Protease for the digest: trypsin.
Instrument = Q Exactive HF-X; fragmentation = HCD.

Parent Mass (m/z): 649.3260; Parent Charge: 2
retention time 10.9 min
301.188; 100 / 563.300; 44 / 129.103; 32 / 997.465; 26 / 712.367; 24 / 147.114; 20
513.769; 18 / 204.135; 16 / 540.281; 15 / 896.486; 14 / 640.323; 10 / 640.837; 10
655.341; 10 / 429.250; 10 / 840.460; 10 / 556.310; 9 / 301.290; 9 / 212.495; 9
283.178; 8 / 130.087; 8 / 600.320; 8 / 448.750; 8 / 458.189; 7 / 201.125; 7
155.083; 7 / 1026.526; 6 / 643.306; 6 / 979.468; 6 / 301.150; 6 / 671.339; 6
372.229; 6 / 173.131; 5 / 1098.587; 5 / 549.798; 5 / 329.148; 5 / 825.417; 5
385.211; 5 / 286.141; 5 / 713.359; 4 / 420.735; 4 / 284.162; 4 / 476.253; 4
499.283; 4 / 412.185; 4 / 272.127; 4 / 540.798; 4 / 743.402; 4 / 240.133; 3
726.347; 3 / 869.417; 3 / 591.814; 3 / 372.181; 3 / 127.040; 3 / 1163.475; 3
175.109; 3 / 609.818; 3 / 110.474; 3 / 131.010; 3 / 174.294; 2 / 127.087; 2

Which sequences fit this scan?
GDVGEKGPEGAPGK
ID confidence: near certain

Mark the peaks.
internal GP-CO 127.087
y1-H2O 129.103
y1-NH3 130.087
y1 147.114
internal GP 155.083
y2 204.135
b3 272.127
y3-H2O 283.178
y3-NH3 284.162
internal VGE 286.141
a4 301.150
y3 301.188
b4 329.148
y4 372.229
y9 2+ 420.735
y5 429.250
b5 458.189
y10-H2O 2+ 476.253
y11 2+ 513.769
y6-H2O 540.281
y12 2+ 563.300
p-H2O 2+ 640.323
b7 643.306
y7 655.341
y8 712.367
y9 840.460
b9 869.417
b11-H2O 979.468
b11 997.465
y11 1026.526